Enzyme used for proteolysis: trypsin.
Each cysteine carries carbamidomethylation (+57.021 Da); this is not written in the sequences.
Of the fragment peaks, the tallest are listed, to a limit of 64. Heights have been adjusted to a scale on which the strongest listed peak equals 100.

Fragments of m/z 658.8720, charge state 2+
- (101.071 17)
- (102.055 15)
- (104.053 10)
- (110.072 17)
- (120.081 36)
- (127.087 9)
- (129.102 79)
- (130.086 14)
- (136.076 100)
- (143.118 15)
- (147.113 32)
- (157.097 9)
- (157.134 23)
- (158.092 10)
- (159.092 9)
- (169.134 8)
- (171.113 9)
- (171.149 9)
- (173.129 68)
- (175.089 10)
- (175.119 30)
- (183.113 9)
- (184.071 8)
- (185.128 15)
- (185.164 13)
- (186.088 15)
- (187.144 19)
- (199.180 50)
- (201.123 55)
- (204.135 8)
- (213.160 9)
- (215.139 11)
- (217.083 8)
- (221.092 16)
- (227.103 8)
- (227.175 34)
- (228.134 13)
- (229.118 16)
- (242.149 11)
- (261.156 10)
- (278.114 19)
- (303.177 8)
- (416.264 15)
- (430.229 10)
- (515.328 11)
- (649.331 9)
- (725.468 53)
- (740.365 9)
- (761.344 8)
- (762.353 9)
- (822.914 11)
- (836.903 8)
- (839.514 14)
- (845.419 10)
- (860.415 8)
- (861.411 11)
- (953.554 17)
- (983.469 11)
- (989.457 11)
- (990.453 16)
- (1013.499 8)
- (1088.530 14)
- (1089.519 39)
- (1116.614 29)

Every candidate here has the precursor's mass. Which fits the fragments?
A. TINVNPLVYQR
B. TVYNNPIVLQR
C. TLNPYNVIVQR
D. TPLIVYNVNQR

B, which is TVYNNPIVLQR. Match counts for b and y ions: 3 for A, 9 for B, 4 for C and 2 for D.

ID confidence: 99%
Identified fragments: immonium Y (136.08) | a2 (173.13) | b2 (201.12) | y6 (725.47) | y1 (175.12) | y9 (1116.61) | immonium Q (101.07) | y8 (953.55) | y3 (416.26) | y7 (839.51) | y4 (515.33) | y1-NH3 (158.09) | b2-H2O (183.11) | y2 (303.18)